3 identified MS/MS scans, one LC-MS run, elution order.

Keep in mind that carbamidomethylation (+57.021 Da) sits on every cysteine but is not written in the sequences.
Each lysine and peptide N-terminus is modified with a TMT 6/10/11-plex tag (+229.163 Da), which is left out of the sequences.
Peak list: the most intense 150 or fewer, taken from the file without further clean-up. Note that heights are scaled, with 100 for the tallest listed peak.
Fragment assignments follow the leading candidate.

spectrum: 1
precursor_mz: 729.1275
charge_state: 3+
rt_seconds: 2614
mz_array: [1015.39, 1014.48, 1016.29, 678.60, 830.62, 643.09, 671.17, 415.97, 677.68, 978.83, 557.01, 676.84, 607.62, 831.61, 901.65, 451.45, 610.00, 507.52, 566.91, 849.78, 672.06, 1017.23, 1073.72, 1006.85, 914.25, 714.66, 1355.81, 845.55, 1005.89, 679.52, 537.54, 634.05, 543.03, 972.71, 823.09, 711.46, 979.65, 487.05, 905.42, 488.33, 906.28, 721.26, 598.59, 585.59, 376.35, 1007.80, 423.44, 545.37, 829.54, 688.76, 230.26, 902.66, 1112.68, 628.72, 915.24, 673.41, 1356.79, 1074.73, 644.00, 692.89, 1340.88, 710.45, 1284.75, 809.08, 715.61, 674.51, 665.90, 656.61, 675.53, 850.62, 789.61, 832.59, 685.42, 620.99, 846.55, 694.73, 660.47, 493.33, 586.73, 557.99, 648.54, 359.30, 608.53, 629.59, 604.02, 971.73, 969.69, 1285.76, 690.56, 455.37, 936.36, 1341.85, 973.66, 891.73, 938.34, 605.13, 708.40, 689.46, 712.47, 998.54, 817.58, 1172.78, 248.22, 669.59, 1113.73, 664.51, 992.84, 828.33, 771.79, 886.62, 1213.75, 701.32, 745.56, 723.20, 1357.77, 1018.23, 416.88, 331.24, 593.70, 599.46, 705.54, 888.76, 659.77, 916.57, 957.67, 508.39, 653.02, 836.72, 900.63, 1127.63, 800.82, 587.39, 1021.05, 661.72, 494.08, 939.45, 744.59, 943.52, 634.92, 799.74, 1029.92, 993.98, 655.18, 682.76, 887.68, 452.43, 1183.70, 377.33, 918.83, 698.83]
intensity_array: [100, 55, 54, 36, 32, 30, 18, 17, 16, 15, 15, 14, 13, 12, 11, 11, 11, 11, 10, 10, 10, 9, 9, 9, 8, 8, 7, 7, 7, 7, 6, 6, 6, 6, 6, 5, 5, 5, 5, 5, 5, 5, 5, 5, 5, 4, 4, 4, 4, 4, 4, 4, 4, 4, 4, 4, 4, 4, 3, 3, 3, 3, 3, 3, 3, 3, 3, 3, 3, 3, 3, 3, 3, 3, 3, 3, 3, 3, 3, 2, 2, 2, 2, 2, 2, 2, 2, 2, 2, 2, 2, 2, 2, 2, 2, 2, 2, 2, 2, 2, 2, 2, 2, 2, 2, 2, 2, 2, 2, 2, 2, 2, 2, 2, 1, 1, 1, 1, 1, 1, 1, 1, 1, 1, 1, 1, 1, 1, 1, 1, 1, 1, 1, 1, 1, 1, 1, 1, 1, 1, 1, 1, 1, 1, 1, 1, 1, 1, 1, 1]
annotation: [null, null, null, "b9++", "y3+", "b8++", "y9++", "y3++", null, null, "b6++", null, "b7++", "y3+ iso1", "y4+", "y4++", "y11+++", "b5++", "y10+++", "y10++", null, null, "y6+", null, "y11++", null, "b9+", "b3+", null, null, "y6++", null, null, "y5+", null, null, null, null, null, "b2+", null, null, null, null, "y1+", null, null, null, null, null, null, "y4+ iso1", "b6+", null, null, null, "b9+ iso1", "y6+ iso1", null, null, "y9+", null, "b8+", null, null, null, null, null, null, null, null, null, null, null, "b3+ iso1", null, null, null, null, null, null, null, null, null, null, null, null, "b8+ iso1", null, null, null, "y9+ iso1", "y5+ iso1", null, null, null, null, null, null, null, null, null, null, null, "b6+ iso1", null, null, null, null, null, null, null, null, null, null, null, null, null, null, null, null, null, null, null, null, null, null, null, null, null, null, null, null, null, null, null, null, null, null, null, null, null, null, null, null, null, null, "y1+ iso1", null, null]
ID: EEKPAVTAAPKK [near certain, 99%]

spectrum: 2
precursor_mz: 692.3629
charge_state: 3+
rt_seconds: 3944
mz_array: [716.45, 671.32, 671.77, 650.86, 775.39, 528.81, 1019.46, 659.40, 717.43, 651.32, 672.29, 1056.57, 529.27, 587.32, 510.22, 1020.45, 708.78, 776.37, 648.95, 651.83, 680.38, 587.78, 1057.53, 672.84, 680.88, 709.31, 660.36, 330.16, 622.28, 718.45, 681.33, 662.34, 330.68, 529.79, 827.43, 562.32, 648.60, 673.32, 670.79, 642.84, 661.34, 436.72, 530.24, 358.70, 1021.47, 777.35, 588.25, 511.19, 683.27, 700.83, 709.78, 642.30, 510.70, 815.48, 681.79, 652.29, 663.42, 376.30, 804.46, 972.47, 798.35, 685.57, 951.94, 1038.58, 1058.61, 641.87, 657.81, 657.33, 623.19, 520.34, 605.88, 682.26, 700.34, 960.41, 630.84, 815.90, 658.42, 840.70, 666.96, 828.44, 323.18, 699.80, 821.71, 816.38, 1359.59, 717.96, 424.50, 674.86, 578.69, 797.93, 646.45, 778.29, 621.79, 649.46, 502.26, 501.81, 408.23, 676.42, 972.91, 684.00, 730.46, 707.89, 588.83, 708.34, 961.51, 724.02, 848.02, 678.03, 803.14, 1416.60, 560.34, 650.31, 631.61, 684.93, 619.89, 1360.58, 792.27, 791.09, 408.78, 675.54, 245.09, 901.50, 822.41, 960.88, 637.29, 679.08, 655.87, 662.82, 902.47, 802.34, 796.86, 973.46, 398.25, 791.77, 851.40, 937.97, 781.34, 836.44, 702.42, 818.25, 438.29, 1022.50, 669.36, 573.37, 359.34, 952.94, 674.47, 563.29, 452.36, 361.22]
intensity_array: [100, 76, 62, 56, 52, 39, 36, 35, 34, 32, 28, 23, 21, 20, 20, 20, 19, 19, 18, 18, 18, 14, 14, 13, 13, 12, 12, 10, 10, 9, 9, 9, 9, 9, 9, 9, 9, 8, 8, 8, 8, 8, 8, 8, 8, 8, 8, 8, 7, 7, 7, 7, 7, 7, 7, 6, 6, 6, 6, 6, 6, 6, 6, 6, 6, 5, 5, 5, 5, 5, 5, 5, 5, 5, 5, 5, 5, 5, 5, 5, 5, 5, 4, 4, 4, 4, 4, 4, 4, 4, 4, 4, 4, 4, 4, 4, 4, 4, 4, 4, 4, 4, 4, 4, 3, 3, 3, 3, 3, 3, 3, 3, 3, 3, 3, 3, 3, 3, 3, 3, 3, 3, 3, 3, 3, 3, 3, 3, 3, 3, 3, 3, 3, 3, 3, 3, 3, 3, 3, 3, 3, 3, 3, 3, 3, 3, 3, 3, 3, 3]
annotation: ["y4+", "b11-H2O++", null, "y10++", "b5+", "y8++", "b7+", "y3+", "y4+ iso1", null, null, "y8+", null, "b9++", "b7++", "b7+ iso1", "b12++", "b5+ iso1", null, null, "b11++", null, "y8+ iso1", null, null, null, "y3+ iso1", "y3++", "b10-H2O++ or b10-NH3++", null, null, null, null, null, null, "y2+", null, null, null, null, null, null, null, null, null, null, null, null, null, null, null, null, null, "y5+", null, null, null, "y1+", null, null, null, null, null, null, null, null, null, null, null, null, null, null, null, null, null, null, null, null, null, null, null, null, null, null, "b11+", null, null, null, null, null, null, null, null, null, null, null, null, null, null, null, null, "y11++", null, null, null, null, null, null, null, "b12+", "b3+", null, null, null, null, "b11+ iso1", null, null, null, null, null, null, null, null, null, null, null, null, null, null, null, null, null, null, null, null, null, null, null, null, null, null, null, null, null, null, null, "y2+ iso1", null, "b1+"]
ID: MAQTNPM(+15.99)PGSVGPWK [very likely, 95%]

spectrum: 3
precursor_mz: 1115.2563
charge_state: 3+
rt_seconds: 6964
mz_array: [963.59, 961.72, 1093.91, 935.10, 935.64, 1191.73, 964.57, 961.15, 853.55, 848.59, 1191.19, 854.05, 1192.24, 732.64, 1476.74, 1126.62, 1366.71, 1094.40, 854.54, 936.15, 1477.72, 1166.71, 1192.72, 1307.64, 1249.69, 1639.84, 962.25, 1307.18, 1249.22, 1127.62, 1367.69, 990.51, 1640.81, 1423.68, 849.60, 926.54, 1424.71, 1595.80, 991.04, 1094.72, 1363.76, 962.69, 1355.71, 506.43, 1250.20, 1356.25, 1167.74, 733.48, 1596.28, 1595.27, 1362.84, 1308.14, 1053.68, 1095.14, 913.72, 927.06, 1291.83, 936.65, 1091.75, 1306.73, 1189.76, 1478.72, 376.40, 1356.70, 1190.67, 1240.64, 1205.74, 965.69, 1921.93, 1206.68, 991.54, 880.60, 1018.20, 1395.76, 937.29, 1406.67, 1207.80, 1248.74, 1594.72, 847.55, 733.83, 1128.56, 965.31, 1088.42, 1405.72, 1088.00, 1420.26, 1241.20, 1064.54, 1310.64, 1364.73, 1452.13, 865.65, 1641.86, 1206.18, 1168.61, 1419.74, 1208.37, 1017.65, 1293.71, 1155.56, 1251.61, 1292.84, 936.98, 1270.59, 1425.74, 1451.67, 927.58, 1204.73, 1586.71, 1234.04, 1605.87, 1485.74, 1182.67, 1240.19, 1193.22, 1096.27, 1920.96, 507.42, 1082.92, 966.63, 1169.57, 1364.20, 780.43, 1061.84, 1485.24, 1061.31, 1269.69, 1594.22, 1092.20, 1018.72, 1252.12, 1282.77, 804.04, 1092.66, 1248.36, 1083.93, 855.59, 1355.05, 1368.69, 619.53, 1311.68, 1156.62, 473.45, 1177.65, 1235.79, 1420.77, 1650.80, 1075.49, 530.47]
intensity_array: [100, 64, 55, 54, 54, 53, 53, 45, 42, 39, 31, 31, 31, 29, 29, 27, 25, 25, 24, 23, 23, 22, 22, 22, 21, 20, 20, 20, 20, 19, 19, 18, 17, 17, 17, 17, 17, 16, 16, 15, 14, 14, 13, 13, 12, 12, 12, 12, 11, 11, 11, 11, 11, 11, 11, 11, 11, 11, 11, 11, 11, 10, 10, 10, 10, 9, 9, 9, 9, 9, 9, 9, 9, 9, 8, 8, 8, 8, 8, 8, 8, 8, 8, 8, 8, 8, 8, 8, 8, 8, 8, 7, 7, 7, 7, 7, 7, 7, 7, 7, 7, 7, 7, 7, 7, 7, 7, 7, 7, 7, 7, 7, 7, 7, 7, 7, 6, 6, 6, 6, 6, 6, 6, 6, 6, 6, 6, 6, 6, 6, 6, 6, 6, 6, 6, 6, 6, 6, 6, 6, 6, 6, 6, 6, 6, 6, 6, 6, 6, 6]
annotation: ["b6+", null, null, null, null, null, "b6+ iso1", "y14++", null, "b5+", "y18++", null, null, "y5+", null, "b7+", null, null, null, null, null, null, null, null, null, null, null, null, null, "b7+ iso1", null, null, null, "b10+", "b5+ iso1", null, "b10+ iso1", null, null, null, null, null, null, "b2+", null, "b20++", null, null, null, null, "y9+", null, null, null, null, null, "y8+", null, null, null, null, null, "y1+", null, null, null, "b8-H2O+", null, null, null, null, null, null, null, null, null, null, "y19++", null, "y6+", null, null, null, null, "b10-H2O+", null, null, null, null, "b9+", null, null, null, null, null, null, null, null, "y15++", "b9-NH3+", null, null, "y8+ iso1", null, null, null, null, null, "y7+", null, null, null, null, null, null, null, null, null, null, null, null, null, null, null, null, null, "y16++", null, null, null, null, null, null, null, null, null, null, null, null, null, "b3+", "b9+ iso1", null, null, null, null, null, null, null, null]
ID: FELNDDYPSLPSMGWASKDVGSLK [near certain, 99%]

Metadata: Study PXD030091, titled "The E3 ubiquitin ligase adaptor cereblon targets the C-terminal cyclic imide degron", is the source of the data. The study covers Homo sapiens and Bos taurus. Experimental condition: material: eye lens; extract: tryptic peptides, high-pH reversed-phase fraction; fraction: 4. Protease for the digest: trypsin. These are CID spectra acquired on Orbitrap Fusion Lumos. Fragments were measured at unit resolution, so match them within 0.5 m/z.